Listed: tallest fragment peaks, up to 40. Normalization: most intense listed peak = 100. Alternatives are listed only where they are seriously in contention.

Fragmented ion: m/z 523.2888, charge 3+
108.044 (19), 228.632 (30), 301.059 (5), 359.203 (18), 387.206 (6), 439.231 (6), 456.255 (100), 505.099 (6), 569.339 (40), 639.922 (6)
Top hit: C[Carbamidomethyl]LIEALDAILPPSR, very likely, 90%
Modifications: carbamidomethylation on C1; Formula: C69H118N18O21S; Calculated mass: 1566.8440 Da; Error: +0.4 ppm; Matched intensity: 85%; Precursor neutral mass: 1566.845 Da
Peak labels:
- 359.20: y3
- 456.26: y4
- 228.63: y4++
- 569.34: y5
- 387.21: b3
- 439.23: y4-NH3

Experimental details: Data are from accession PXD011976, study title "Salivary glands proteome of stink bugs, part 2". The sample was prepared from Nezara viridula. Sample details: material: salivary glands; sex and stage: mature female; extract: soluble protein extract, trypsin digest. Proteolytic enzyme: trypsin. The peptides were measured on Q Exactive Plus.